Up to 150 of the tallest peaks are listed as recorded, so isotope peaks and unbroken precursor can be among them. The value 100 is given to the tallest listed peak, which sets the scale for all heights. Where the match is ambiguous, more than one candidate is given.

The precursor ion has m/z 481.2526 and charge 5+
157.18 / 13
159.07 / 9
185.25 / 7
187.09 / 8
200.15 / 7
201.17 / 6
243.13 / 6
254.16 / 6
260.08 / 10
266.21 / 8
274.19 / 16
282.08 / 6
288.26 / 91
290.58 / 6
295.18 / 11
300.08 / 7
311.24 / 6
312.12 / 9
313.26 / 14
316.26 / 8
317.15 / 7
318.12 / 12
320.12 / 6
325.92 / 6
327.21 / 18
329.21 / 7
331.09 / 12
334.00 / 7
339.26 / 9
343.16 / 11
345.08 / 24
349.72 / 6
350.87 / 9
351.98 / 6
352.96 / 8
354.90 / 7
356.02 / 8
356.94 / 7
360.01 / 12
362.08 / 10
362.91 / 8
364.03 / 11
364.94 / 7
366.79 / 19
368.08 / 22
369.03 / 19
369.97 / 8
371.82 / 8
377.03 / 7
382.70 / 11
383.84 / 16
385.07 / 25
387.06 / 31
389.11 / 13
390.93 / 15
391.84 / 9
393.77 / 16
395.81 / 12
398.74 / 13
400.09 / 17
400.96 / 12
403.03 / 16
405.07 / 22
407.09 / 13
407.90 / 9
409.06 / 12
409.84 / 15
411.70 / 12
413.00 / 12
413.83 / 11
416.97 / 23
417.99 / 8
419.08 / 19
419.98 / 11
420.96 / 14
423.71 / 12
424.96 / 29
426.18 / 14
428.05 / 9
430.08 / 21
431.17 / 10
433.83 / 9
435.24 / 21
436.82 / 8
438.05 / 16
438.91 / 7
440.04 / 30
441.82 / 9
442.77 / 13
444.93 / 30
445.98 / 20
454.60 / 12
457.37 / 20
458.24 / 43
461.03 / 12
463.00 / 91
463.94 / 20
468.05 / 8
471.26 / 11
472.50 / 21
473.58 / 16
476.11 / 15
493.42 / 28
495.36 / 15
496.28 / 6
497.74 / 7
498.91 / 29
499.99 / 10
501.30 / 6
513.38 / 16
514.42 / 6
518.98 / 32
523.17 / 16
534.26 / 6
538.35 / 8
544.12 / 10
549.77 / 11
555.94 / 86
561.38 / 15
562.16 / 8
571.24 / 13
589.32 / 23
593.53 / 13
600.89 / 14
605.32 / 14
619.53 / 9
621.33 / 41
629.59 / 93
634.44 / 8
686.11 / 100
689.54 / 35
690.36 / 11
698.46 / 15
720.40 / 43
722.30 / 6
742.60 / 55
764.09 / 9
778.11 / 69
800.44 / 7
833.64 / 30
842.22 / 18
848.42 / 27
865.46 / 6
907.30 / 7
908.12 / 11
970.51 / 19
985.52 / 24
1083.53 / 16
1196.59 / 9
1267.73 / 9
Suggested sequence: LSADAMMQALLGSKHKVSMDLR
Match probability: 99%
Chemical formula: C101H176N30O31S3 | Monoisotopic mass: 2401.2280 Da | Precursor mass error: -0.6 ppm | Explained intensity: 28% | Organism: Pogona vitticeps
Peak identities: b2 = 201.17; b3-H2O = 254.16; y2 = 288.26; y5++ = 311.24; b5 = 458.24; b15+++ or y14+++ = 518.98; y4 = 534.26; b6-H2O = 571.24; b6 = 589.32; y5 = 621.33; y11++ = 629.59; y12++ = 686.11; y6 = 720.40; y13++ = 742.60; y14++ or b15++ = 778.11; y15++ or b16++ = 842.22; b8 or y7 = 848.42; y8 = 985.52

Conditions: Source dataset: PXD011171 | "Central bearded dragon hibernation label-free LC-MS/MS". The sample under study is from Pogona vitticeps. The study profiles transcriptome and proteome changes across the hibernation season in a reptile, the central bearded dragon. Brain, heart and skeletal muscle were taken from three male animals per time point; proteomics compared late hibernation with 2 months post-arousal using label-free quantification. Proteins were proteolysed with trypsin. Run on Orbitrap Fusion Lumos. Fragments were measured at unit resolution, so match them within 0.5 m/z.